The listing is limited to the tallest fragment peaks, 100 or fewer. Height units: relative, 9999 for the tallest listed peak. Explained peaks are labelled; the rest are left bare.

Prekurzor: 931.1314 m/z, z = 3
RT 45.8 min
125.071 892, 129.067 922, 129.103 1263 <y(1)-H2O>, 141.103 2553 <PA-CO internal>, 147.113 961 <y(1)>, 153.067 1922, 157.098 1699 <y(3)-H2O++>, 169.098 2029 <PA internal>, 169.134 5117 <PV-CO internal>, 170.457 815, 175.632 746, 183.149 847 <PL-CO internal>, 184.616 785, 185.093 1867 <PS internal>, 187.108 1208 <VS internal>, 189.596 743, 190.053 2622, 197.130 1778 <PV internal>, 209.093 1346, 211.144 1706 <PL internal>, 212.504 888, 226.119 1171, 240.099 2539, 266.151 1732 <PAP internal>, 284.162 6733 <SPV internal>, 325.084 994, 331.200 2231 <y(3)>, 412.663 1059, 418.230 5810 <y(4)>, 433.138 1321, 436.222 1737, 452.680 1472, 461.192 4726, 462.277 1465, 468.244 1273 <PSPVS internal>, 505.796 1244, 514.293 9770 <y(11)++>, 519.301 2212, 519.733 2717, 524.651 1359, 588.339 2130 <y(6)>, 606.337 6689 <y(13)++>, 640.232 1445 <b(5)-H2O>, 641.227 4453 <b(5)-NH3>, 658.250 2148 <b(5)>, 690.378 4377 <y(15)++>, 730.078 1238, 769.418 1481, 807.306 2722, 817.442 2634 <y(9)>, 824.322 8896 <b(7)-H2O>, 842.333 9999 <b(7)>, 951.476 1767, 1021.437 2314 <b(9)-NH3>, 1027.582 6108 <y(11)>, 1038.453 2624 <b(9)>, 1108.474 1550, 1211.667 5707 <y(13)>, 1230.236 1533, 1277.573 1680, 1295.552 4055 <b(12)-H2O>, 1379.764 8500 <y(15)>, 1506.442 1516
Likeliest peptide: [Carbamyl]-Q[Deamidated]PSWDPSPVSSTVPAPSPLSAAAVSPSK - fairly confident, 90%
Modifications: carbamylation on the N-terminus and deamidation on Q1
Calculated monoisotopic mass: 2790.3712 Da
Mass error: +0.4 ppm
Matched intensity: 71%
Bonds covered: 11 of 27
Protein match: Reticulon-4 (RTN4, Q9NQC3)
Protein positions: 105-132
Neutral mass: 2790.372 Da
Residues whose order the peaks leave open: Q1-D5, P6-S7, P8-V9, S10-V13, P14-A15, P16-S17, P18-L19, S20-A22, A23-V24, P26-S27

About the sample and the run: The sample originates from Homo sapiens. The digesting enzyme was trypsin. Frag. method: HCD.